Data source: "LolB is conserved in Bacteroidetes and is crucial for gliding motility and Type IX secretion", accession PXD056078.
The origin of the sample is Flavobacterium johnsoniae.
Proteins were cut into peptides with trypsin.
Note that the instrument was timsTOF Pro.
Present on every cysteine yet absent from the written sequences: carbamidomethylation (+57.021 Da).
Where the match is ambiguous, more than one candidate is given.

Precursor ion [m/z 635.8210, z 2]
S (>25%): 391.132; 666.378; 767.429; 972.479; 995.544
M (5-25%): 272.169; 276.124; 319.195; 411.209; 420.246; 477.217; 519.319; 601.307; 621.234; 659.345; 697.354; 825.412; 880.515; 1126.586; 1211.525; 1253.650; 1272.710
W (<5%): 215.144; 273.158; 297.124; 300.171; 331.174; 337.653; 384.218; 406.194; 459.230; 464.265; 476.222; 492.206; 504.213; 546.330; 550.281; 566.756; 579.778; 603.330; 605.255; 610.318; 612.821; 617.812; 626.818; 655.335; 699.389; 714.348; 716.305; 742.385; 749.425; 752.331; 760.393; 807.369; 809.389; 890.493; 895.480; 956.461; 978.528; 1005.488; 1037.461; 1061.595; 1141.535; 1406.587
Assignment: SGMDITFVTTAK
Match confidence: 0.99
Modified residues: none
Molecular formula: C55H91N13O19S
Monoisotopic mass: 1269.6275 Da
Precursor error: -0.0 ppm
Explained intensity: 57%
Bonds covered: 8 of 11
Organism: Flavobacterium johnsoniae
Cleavage: one end was not made by the enzyme
Explained peaks: y3 (319.195); y7^2 (384.218); b4 (391.132); y4 (420.246); b5 (504.213); y5 (519.319); b6 (605.255); precursor-H2O^2 (626.818); y6 (666.378); y7-H2O (749.425); b7 (752.331); y7 (767.429); y8 (880.515); y9-NH3 (978.528); y9 (995.544); y10 (1126.586)